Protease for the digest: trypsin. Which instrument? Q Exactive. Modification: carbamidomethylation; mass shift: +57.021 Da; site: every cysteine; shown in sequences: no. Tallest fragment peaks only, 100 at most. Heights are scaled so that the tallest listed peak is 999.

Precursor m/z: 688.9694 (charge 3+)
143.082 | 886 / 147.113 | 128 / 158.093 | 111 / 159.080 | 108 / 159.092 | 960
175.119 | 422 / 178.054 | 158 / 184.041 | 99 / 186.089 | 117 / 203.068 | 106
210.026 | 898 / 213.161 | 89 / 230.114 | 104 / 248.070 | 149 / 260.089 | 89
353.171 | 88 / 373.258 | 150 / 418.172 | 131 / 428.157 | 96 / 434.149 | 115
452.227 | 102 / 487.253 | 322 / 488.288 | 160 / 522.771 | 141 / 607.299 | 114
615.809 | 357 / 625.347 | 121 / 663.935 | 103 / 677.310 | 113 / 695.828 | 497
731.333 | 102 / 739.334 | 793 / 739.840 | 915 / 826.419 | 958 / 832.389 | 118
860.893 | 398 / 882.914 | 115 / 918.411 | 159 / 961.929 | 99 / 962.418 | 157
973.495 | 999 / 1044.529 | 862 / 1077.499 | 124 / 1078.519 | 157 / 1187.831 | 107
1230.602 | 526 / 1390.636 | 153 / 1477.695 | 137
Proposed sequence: AASDGWSCWAFSNHDVVR, very high
Mods: only the fixed ones | Chemical formula: C90H125N27O28S | Monoisotopic mass: 2063.8908 Da | Precursor error: -2.1 ppm | Bonds covered: 14 of 17 | Measured neutral mass: 2063.886 Da | Residues the ladder does not order: S12-N13
Identified fragments:
b(2): 143.082
y(1)-NH3: 158.093
imm W: 159.092
y(1): 175.119
internal SD: 203.068
b(3): 230.114
internal SC: 248.070
internal SDG: 260.089
y(3): 373.258
y(8) 2+: 487.253
y(4): 488.288
y(9) 2+: 522.771
y(10)-NH3 2+: 607.299
y(10) 2+: 615.809
y(5): 625.347
y(11) 2+: 695.828
y(12) 2+: 739.334
y(12) 2+ isotope: 739.840
y(7): 826.419
y(13) 2+: 832.389
y(14) 2+: 860.893
y(15) 2+: 918.411
y(16) 2+: 961.929
y(8): 973.495
y(9): 1044.529
y(10): 1230.602
y(11): 1390.636
y(12): 1477.695